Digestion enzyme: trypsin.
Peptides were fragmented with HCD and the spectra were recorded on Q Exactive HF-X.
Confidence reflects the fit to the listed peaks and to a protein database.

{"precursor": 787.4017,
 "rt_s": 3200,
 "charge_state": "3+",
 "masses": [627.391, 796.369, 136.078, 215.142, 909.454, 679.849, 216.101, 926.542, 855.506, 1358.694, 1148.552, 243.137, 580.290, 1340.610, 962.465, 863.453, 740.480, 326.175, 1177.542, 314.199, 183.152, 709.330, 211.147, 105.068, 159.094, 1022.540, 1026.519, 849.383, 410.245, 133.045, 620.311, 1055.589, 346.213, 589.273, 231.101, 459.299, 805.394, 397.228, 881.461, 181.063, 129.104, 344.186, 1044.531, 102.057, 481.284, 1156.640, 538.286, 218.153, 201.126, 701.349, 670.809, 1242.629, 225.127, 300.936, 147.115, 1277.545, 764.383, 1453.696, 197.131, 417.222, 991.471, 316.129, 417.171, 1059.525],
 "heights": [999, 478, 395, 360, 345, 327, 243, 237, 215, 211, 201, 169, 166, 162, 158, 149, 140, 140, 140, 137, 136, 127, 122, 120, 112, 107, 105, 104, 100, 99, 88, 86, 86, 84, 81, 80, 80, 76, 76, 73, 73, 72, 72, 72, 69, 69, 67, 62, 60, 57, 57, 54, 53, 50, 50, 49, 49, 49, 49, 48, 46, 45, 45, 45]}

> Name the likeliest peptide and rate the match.
EITPGHFVYC[+57.0215]TEADIPALQAK
Confidence in the match: 98%

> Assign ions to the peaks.
- a1, 102.057
- y1-H2O, 129.104
- imm(C(cam)), 133.045
- imm(Y), 136.078
- y1, 147.115
- internal-IP-CO, 183.152
- y2-NH3, 201.126
- internal-IP, 211.147
- a2, 215.142
- y2, 218.153
- b2-H2O, 225.127
- internal-TE, 231.101
- b2, 243.137
- y6^2, 314.199
- b3-H2O, 326.175
- b3, 344.186
- y3, 346.213
- internal-PALQ, 410.245
- y4, 459.299
- internal-PALQA, 481.284
- internal-PGHFV, 538.286
- y6, 627.391
- internal-PGHFVY, 701.349
- y7, 740.480
- b7-H2O, 764.383
- y8, 855.506
- b8-H2O, 863.453
- b8, 881.461
- y9, 926.542
- b9-H2O, 1026.519
- b9, 1044.531
- y10, 1055.589
- y19^2, 1059.525
- y11, 1156.640
Likely also present: SQPLWLNDGWTEK (2+), giving b2 216.101, y5 620.311, y7 849.383, y8 962.465, y9 1148.552, y11 1358.694